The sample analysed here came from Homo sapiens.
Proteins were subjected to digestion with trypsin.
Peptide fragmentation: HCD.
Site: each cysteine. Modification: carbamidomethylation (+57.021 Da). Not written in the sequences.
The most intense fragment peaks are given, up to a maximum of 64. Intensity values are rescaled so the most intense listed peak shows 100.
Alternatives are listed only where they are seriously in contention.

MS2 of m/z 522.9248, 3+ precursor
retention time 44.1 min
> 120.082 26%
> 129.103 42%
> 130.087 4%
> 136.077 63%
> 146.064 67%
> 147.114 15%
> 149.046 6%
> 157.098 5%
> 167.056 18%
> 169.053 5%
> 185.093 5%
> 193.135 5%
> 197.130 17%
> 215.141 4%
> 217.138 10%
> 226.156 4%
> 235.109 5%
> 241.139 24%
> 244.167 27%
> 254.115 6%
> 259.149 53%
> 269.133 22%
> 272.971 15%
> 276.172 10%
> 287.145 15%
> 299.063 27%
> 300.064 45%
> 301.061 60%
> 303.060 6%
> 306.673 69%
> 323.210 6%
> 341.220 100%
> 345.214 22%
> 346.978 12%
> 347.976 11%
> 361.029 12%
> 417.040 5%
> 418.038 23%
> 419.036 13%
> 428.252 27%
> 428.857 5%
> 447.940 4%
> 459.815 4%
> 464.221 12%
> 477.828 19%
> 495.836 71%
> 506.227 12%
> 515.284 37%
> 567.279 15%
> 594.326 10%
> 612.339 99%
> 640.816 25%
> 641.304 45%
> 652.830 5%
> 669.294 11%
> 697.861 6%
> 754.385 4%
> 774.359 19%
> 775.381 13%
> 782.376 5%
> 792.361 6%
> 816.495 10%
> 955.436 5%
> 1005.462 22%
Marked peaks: 147.114 y1 +K; 244.167 y2 +P; 341.220 y3 +P; 428.252 y4 +S; 515.284 y5 +S; 612.339 y6 +P; 306.673 y6^2; 1005.462 y9 +DDY; 567.279 y10^2 +K; 640.816 y11^2 +F; 287.145 b2 +(ac)-ML; 792.361 b6; 955.436 b7 +Y; 129.103 y1-H2O; 130.087 y1-NH3; 226.156 y2-H2O; 323.210 y3-H2O; 594.326 y6-H2O; 269.133 b2-H2O; 774.359 b6-H2O; 146.064 a1; 259.149 a2; 157.098 internal PS-CO; 185.093 internal PS; 276.172 internal FK; 506.227 internal FKDD; 120.082 immonium F; 136.077 immonium Y
Suggested sequence: (ac)-MLFKDDYPSSPPK
Chance of being right: 0.99
PTMs: acetylation on the N-terminus
Molecular formula: C72H107N15O22S
Precursor mass error: +5.7 ppm
Explained intensity: 59%
Backbone bonds with an ion: 10 of 12
Protein: SUMO-conjugating enzyme UBC9 (UBE2I, P63279)
Position in protein: 62-74
Protein's organism: Homo sapiens
Precursor neutral mass: 1565.753 Da
Residues whose order the peaks leave open: M1-L2